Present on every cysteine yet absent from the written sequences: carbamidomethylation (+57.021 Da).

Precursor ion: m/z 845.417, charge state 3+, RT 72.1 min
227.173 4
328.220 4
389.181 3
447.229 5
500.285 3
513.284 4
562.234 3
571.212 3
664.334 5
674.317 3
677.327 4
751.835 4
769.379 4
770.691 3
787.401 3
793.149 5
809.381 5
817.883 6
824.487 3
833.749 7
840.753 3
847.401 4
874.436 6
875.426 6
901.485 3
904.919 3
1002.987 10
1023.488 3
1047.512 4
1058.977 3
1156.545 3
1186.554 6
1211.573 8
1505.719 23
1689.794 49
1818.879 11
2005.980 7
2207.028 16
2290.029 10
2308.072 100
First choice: ILTDSWALEPEDKDMIVMYHK
Confidence in the match: 0.90
Modified residues: none
Share of listed intensity explained: 58%
Backbone bonds with an ion: 8 of 20
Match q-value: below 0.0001
Protein match: Saccharopine dehydrogenase, NADP-dependent (SAMN05444388_101580, A0A1M5GVA2)
Residues: 343-363
Measured neutral mass: 2533.229 Da
Residues the ladder does not order: D4-S5, P10-M18, Y19-K21
Interpreted peaks: 227.17 -> b2, 328.22 -> b3, 447.23 -> y3, 769.38 -> b7-H2O, 787.40 -> b7, 809.38 -> y13-NH3++, 817.88 -> y13++, 874.44 -> y14++, 1002.99 -> y16++, 1505.72 -> y12, 1818.88 -> y15, 2207.03 -> y18, 2290.03 -> y19-H2O, 2308.07 -> y19

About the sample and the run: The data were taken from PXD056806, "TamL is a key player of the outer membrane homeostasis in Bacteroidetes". Biological source: Flavobacterium johnsoniae. Outer membrane or OMV proteins digested by FASP with trypsin; nanoLC (C18 Aurora 25 cm, 60 min gradient) on timsTOF Pro with DDA-PASEF. Experimental condition: medium: CYE medium. Protein cleavage by trypsin. Run on timsTOF Pro.